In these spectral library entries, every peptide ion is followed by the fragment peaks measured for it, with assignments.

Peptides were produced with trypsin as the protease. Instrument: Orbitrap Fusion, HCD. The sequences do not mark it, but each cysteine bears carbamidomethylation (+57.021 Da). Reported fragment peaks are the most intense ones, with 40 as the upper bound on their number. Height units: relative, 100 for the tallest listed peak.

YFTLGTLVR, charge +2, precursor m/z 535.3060
- 120.081 : 71 = F immonium
- 126.091 : 10
- 129.102 : 14
- 130.086 : 12
- 136.076 : 84 = Y immonium
- 143.118 : 47 = internal LG-28
- 147.113 : 12
- 159.092 : 16
- 171.113 : 21 = internal LG
- 173.129 : 31
- 175.119 : 28 = y1
- 185.165 : 10
- 187.144 : 12 = internal TL-28
- 199.181 : 11
- 201.123 : 15
- 215.139 : 10 = internal TL
- 235.108 : 10
- 281.051 : 12
- 283.144 : 79 = a2
- 288.203 : 17
- 299.062 : 21
- 300.156 : 9
- 311.139 : 25 = b2
- 394.176 : 10 = b3-18
- 412.187 : 11 = b3
- 415.037 : 10
- 440.262 : 23
- 488.283 : 36
- 543.325 : 10
- 545.341 : 59 = y5
- 554.305 : 14
- 587.351 : 36
- 651.346 : 15
- 658.424 : 29 = y6
- 750.414 : 15
- 759.472 : 100 = y7
- 773.430 : 40
- 863.497 : 15
- 902.471 : 19
- 906.539 : 15 = y8
Reliability: very high

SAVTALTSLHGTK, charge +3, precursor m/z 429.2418
- 120.081 : 26
- 128.107 : 11
- 129.103 : 25 = y1-18
- 130.087 : 13 = y1-17
- 131.082 : 100 = a2
- 136.076 : 32
- 143.118 : 27
- 145.097 : 47 = internal TA-28
- 147.113 : 27 = y1
- 157.134 : 27 = internal AL-28
- 159.077 : 47 = b2
- 159.092 : 17
- 173.092 : 32 = internal TA
- 173.129 : 34 = internal VT-28
- 173.466 : 10
- 175.119 : 23
- 183.113 : 22 = internal VT-18
- 185.129 : 10 = internal AL
- 185.165 : 23
- 187.144 : 12 = internal LT-28
- 197.129 : 19 = internal LT-18
- 199.181 : 9
- 201.124 : 22 = internal VT
- 215.139 : 27 = internal LT
- 244.166 : 13
- 254.150 : 26
- 305.182 : 21 = y3
- 372.206 : 12 = y7(2+)
- 442.241 : 30 = y4
- 514.793 : 20 = y10(2+)
- 547.308 : 14
- 555.324 : 10 = y5
- 616.374 : 13
- 642.357 : 39 = y6
- 643.387 : 21
- 691.344 : 14
- 725.395 : 11 = y7-18
- 743.404 : 84 = y7
- 856.488 : 42 = y8
- 927.525 : 23 = y9
Reliability: very high

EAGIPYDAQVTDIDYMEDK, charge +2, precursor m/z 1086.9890
- 159.091 : 9
- 173.458 : 62
- 173.467 : 14
- 175.118 : 15
- 183.075 : 40 = b2-18
- 201.085 : 12 = b2
- 204.085 : 10
- 212.101 : 48
- 233.127 : 34 = internal PY-28
- 240.097 : 11 = b3-18
- 258.107 : 100 = b3
- 261.122 : 16 = internal PY
- 262.138 : 10 = y2
- 276.164 : 11
- 325.185 : 39
- 343.195 : 39 = a4
- 371.191 : 13 = b4
- 373.169 : 13 = y3-18
- 376.148 : 56 = internal PYD
- 447.184 : 20 = internal PYDA
- 506.270 : 13
- 522.221 : 15 = y4
- 575.243 : 32 = internal PYDAQ
- 674.311 : 17 = internal PYDAQV
- 685.282 : 22 = y5
- 715.335 : 11
- 802.436 : 10
- 839.453 : 11
- 902.388 : 15
- 913.388 : 10 = y7
- 944.514 : 9
- 966.449 : 10
- 972.544 : 12
- 1028.417 : 15 = y8
- 1129.464 : 35 = y9
- 1228.533 : 19 = y10
- 1339.562 : 9 = y11-17
- 1427.638 : 13 = y12
- 1542.652 : 12 = y13
- 1802.772 : 29 = y15
Reliability: very high

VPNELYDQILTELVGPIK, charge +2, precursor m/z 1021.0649
- 158.504 : 10
- 169.133 : 22 = a2
- 173.462 : 100
- 198.318 : 12
- 205.577 : 10
- 212.103 : 12
- 221.078 : 12
- 228.042 : 10
- 338.858 : 12
- 341.146 : 38 = internal PNE
- 355.940 : 14
- 357.178 : 18 = internal NEL
- 357.251 : 20 = y3
- 379.237 : 12
- 393.275 : 12
- 414.271 : 43 = y4
- 418.187 : 12
- 422.267 : 12
- 440.216 : 20 = b4
- 454.229 : 24 = internal PNEL
- 525.302 : 15
- 617.295 : 19 = internal PNELY
- 626.423 : 17 = y6
- 672.089 : 15
- 814.685 : 15
- 851.996 : 22
- 856.511 : 15 = y8
- 969.599 : 38 = y9
- 1082.687 : 18 = y10
- 1210.745 : 19 = y11
- 1220.637 : 20
- 1325.760 : 21 = y12
- 1488.832 : 33 = y13
- 1489.838 : 42 = y13 13C
Reliability: very high